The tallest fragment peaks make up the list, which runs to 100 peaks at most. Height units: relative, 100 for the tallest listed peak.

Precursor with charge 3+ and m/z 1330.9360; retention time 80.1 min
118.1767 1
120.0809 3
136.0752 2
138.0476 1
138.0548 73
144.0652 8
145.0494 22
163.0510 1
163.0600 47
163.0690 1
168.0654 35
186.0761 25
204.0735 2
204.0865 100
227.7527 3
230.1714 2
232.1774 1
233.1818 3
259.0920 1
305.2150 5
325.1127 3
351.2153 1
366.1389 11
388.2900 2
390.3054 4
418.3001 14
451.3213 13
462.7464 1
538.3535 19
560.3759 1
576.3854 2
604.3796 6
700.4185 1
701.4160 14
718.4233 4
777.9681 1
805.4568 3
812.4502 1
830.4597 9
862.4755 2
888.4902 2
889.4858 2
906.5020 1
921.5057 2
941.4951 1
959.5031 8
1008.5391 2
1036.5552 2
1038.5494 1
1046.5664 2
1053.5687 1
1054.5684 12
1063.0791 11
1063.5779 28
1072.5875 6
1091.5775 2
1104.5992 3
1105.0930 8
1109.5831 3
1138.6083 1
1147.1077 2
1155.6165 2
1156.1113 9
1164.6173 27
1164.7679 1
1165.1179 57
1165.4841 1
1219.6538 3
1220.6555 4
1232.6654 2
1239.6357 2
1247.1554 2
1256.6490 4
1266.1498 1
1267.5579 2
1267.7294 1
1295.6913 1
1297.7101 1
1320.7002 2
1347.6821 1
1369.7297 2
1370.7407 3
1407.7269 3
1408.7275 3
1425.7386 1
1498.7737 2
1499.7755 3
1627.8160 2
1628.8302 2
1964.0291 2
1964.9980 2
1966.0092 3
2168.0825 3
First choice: [TMTpro]-LWN[Glycan:HexNAc2Hex9]STFLEEYSK[TMTpro] with an M+1 precursor, 0.90
Modifications: a TMTpro tag on the N-terminus, an N-glycan of composition HexNAc2Hex9 on N3 and a TMTpro tag on K12
Backbone bonds with an ion: 11 of 11
Protein's organism: Homo sapiens
Order taken from the database: none
Fragment assignments:
mz,ion
451.3213,y_1
538.3535,y_2
701.4160,y_3
351.2153,y_3(2+)
830.4597,y_4
959.5031,y_5
1072.5875,y_6
1219.6538,y_7
1320.7002,y_8
1407.7269,y_9
418.3001,b_1
604.3796,b_2
718.4233,b_3
805.4568,b_4
906.5020,b_5
1053.5687,b_6
1295.6913,b_8
812.4502,y_4-H2O
941.4951,y_5-H2O
1054.5684,y_6-H2O
700.4185,b_3-H2O
888.4902,b_5-H2O
390.3054,a_1
576.3854,a_2
138.0548,ox HexNAc fragment
144.0652,ox HexNAc fragment
168.0654,ox HexNAc-2H2O
186.0761,ox HexNAc-H2O
204.0865,ox HexNAc
366.1389,ox HexHexNAc
1063.0791,Y0(2+)
1164.6173,Y1(2+)
1266.1498,Y2(2+)
259.0920,int EE
120.0809,F immonium
136.0752,Y immonium
305.2150,whole tag
889.4858,b_5-H2O 13C
1063.5779,Y0(2+) 13C
1165.1179,Y1(2+) 13C
1220.6555,y_7 13C
1408.7275,y_9 13C

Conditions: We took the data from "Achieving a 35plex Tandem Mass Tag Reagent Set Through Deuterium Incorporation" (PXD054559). The sample was prepared from Homo sapiens. The protein sample was treated with trypsin for digestion. Fragmentation: HCD.